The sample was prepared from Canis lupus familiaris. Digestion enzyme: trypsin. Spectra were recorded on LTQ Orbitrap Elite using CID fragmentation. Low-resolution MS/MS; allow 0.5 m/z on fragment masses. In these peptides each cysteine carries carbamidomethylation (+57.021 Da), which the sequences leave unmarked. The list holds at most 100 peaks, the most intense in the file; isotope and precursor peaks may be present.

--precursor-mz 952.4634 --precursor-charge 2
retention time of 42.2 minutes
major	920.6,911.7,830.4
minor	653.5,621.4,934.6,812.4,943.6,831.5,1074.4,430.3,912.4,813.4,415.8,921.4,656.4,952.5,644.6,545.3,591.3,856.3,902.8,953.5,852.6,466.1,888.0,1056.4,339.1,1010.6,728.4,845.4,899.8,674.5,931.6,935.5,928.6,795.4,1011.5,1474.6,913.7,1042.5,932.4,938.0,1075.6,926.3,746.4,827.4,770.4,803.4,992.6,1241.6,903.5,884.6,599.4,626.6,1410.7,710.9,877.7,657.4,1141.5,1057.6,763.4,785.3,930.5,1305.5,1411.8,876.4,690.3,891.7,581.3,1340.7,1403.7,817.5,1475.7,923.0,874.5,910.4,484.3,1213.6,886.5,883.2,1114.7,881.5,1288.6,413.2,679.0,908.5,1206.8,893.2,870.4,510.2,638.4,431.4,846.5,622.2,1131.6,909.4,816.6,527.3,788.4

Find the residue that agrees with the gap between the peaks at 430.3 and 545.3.
The spacing of 115.0 matches aspartate (D), whose residue mass is 115.0.

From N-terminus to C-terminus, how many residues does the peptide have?
A total of 17 residues.

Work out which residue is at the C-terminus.
Arginine [R].

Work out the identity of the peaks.
430.3 → y(3)
431.4 → y(3) M+1
545.3 → y(4)
653.5 → y(11)^2
656.4 → y(5)-H2O
657.4 → y(5)-H2O M+1
812.4 → y(7)-H2O
830.4 → y(7)
831.5 → y(7) M+1
943.6 → precursor-H2O^2
1074.4 → b(10)
1075.6 → b(10) M+1

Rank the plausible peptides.
EAALVDM[Oxidation]VNDGVEDVRR (0.99)

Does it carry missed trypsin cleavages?
1 missed: after R16.

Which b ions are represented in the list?
b10.